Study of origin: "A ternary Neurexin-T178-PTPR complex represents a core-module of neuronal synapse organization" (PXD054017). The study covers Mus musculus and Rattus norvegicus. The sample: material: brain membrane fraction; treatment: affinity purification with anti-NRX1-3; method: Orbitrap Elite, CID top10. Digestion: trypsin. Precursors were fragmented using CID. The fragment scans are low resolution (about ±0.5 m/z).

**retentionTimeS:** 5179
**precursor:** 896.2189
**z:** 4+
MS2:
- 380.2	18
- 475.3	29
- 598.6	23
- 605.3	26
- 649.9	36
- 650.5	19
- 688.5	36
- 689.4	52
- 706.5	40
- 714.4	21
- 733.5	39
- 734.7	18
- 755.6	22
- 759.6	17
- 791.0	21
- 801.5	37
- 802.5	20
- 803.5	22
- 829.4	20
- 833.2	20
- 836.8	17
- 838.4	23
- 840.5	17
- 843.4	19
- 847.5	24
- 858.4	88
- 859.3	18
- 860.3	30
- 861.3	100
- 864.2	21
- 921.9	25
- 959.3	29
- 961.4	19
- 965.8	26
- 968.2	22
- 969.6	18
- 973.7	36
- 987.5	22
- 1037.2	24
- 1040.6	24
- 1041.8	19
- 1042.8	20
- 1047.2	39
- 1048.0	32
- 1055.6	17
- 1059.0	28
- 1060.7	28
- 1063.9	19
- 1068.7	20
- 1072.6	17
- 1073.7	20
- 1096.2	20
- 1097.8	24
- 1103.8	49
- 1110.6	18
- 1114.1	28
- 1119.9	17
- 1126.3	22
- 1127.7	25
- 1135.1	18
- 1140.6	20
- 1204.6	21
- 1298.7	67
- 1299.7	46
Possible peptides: no reliable match
Neutral mass: 3580.846 Da